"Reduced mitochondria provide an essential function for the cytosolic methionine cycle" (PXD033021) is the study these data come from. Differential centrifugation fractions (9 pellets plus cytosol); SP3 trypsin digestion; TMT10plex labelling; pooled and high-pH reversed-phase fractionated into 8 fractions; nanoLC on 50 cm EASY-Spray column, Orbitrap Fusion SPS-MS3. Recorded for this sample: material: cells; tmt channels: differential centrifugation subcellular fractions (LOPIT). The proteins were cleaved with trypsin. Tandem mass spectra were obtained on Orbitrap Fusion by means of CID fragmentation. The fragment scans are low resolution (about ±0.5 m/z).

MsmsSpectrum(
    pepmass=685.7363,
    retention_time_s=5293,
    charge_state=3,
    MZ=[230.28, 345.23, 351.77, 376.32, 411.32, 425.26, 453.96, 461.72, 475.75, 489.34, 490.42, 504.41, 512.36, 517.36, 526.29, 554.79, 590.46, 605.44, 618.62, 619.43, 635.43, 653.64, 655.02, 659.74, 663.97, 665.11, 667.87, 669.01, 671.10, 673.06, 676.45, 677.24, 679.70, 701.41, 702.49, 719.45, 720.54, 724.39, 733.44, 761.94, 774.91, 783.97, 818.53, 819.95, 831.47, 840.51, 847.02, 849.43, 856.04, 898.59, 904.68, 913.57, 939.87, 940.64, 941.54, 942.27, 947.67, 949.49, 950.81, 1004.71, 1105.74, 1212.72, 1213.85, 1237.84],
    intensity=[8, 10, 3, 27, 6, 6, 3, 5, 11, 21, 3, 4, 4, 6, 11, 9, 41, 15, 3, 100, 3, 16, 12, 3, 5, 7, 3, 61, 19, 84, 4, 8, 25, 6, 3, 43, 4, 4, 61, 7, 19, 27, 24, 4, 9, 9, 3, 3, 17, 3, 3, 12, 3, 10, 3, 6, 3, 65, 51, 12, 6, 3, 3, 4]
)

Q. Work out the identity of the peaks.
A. b7++ 619.43, b8++ 669.01, b9++ 733.44, y4 719.45, y3 590.46, y1 376.32, b10++ 783.97, prec-H2O+++ 679.70, y5 818.53, y2 489.34, b10-H2O++ 774.91, y11++ 856.04, y7 1004.71, b4++ 475.75, b5++ 526.29, b1 345.23, b11-H2O++ or b3-H2O 831.47, b6++ 554.79, b11++ 840.51, b3++ 425.26, y4-H2O 701.41, y8 1105.74, b7 1237.84, y4 M+1 720.54, b9-H2O++ 724.39, y6 947.67, b3 849.43, y11-H2O++ 847.02, y2 M+1 490.42, b2++ 351.77

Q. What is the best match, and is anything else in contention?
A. [TMT6plex]-DK[TMT6plex]FTTGEVETLK[TMT6plex]
How sure: 99%

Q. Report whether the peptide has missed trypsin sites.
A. Missed sites: 1, after K2.

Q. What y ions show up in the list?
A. y1, y2, y3, y4, y5, y6, y7, y8 and y11.

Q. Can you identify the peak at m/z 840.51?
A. The ion at m/z 840.51 is b11++, corresponding to the first 11 residues (DKFTTGEVETL), charge 2+.

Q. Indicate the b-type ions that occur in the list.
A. b1, b2, b3, b4, b5, b6, b7, b8, b9, b10 and b11.